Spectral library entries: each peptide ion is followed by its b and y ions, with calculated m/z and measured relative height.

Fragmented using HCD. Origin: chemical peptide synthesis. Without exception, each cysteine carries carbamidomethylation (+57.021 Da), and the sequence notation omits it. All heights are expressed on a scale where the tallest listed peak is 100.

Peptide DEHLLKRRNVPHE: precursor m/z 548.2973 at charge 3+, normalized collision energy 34
148.06	100	y1
245.08	10	b2
285.12	13	y2
382.14	15	b3
574.84	25	y9^2
581.83	15	b9^2
631.38	59	y10^2
679.89	10	b11^2
699.91	47	y11^2
748.42	23	b12^2

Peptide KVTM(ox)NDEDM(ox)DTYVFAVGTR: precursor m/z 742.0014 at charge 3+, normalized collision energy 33
175.12	46	y1
228.17	5	b2
276.17	6	y2
329.22	3	b3
333.19	25	y3
432.26	28	y4
475.20	3	b8^2
476.25	2	b4
503.29	39	y5
548.72	5	b9^2
590.30	3	b5
606.23	3	b10^2
650.36	100	y6
656.76	14	b11^2
705.32	11	b6
749.43	56	y7
834.37	10	b7
912.49	32	y8
949.39	12	b8
1013.54	6	y9
1128.57	5	y10
1211.46	3	b10
1312.50	3	b11

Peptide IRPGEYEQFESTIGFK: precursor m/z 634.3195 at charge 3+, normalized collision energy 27
147.11	13	y1
270.19	70	b2
277.16	3	b5^2
294.18	10	y2
326.69	1	y6^2
351.20	39	y3
358.69	9	b6^2
391.21	1	y7^2
423.21	43	b7^2
424.27	3	b4
464.29	15	y4
464.74	14	y8^2
487.24	51	b8^2
528.77	5	y9^2
553.31	54	b5
560.77	30	b9^2
565.33	16	y5
625.30	14	b10^2
652.37	87	y6
668.81	1	b11^2
716.37	55	b6
719.34	1	b12^2
781.41	100	y7
804.39	1	b14^2
816.38	23	y14^2
845.42	64	b7
894.43	3	y15^2
928.48	96	y8
973.47	56	b8
1056.54	24	y9
1120.54	8	b9
1185.58	4	y10
1249.58	1	b10

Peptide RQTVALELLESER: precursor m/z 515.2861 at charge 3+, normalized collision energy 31
175.12	14	y1
278.66	4	b5^2
285.17	1	b2
304.16	4	y2
317.16	6	y5^2
335.21	5	b6^2
373.71	2	y6^2
386.21	4	b3
391.19	36	y3
399.73	8	b7^2
456.27	2	b8^2
485.28	13	b4
520.24	93	y4
556.32	59	b5
579.82	1	y10^2
633.32	79	y5
669.40	46	b6
746.40	41	y6
798.45	100	b7
875.45	19	y7
911.53	36	b8
988.53	3	y8
1024.61	2	b9
1059.57	1	y9

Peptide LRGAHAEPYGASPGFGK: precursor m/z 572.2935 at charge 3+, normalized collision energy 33
147.11	35	y1
204.13	19	y2
268.16	95	b5^2
303.68	78	b6^2
351.20	6	y3
368.20	70	b7^2
398.25	4	b4
408.22	4	y4
416.72	32	b8^2
490.75	42	y10^2
505.28	75	y5
526.77	13	b10^2
535.31	50	b5
562.29	4	b11^2
592.31	26	y6
606.35	25	b6
663.35	6	y7
720.37	78	y8
735.39	100	b7
883.43	45	y9
980.48	45	y10

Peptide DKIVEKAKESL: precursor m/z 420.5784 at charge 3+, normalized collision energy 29
132.10	42	y1
219.13	24	y2
244.13	45	b2
274.16	4	y5^2
293.17	2	b5^2
338.21	21	y6^2
348.18	3	y3
357.21	41	b3
392.73	2	b7^2
402.73	11	y7^2
452.26	49	y8^2
456.28	29	b4
456.78	5	b8^2
476.27	19	y4
508.80	100	y9^2
521.30	13	b9^2
547.31	66	y5
564.82	25	b10^2
572.85	10	y10^2
585.32	13	b5
675.40	26	y6
713.42	1	b6
784.46	1	b7
804.45	18	y7
903.51	8	y8
912.55	1	b8

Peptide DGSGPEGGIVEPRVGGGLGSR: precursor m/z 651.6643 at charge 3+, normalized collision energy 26
173.06	5	b2
175.12	1	y1
260.09	7	b3
317.11	7	b4
414.16	1	b5
478.28	45	y10^2
542.80	23	y11^2
543.20	6	b6
546.30	82	y6
592.33	39	y12^2
600.23	2	b7
648.87	16	y13^2
657.25	1	b8
677.38	43	y14^2
705.89	100	y15^2
770.42	25	y16^2
818.94	79	y17^2
847.45	42	y18^2
869.40	3	b10
890.97	5	y19^2
998.44	3	b11

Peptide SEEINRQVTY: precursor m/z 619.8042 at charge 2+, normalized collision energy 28
182.08	44	y1
217.08	60	b2
283.13	100	y2
346.12	45	b3
365.18	2	b6^2
382.20	2	y3
429.21	20	b7^2
459.21	6	b4
478.74	13	b8^2
510.26	1	y4
529.27	32	b9^2
573.25	1	b5
666.36	9	y5
729.35	12	b6
780.40	41	y6
857.41	31	b7
893.48	26	y7
956.48	85	b8
1022.53	36	y8
1057.53	21	b9
1151.57	1	y9

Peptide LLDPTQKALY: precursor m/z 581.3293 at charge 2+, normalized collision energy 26
182.08	51	y1
227.18	58	b2
295.17	17	y2
342.20	62	b3
362.21	1	y6^2
366.20	1	y3
398.73	2	b7^2
410.73	42	y7^2
434.25	28	b8^2
439.26	1	b4
468.25	28	y8^2
490.79	17	b9^2
494.30	9	y4
524.79	3	y9^2
540.30	1	b5
622.36	7	y5
668.36	5	b6
723.40	9	y6
796.46	4	b7
820.46	100	y7
867.49	54	b8
935.48	85	y8
980.58	43	b9
1048.57	7	y9

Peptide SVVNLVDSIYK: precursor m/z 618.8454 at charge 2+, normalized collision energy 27
147.11	6	y1
187.11	100	b2
286.18	21	b3
310.18	16	y2
400.22	12	b4
419.24	2	y7^2
423.26	3	y3
476.26	2	y8^2
510.29	14	y4
513.30	14	b5
525.80	16	y9^2
612.37	2	b6
625.32	43	y5
724.39	77	y6
727.40	1	b7
814.43	1	b8
837.47	43	y7
927.51	1	b9
951.51	87	y8
1050.58	72	y9
1090.58	1	b10
1149.65	1	y10

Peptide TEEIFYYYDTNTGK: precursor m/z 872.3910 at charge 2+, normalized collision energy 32
147.11	2	y1
204.13	6	y2
231.10	83	b2
305.18	10	y3
360.14	100	b3
419.22	15	y4
473.22	16	b4
520.27	28	y5
620.29	3	b5
635.30	22	y6
783.36	1	b6
798.36	32	y7
961.43	41	y8
1124.49	36	y9
1271.56	35	y10
1384.64	6	y11
1513.68	4	y12

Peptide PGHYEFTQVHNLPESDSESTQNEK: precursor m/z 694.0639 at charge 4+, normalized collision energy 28
147.11	8	y1
155.08	4	b2
276.16	4	y2
310.16	4	y5^2
353.67	7	y6^2
390.20	14	y3
455.20	5	b4
475.23	9	b12^3
518.26	16	y4
550.60	4	b14^3
619.30	35	y5
646.96	7	b17^3
655.80	25	b11^2
706.34	100	y6
712.34	82	b12^2
825.39	49	b14^2
835.38	23	y7
868.90	15	b15^2
922.41	16	y8
926.42	46	b16^2
969.93	16	b17^2
971.44	5	y17^2
1034.46	8	b18^2
1037.44	5	y9
1423.68	8	b12